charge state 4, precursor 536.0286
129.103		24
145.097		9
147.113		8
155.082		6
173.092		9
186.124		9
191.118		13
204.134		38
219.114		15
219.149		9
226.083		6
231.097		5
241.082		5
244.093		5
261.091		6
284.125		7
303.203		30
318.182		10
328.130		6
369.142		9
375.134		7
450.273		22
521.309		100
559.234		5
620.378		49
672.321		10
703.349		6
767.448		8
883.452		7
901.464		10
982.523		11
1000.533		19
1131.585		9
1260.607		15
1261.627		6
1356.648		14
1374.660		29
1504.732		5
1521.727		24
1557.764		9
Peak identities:
147.11,y1
204.13,y2
303.20,y3
450.27,y4
521.31,y5
620.38,y6
767.45,y7
173.09,b2
559.23,b5
672.32,b6
901.46,b8
1000.53,b9
1260.61,b11
1374.66,b12
1521.73,b13
129.10,y1-H2O
186.12,y2-H2O
155.08,b2-H2O
284.13,b3-H2O
883.45,b8-H2O
982.52,b9-H2O
1356.65,b12-H2O
145.10,a2
191.12,int. AF-CO
219.11,int. AF
226.08,int. EN-H2O
231.10,int. TE
244.09,int. EN
261.09,int. ME
318.18,int. FVA
375.13,int. MEN
Proposed sequence: ATEEQLKTVMENFVAFVGK
Probability correct: 99%
Alternative assignments: none close
Mods: none; Formula: C96H153N23O30S; Precursor mass error: -1.0 ppm; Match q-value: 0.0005

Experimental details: Proteins were proteolysed with trypsin. Data acquired on Q Exactive.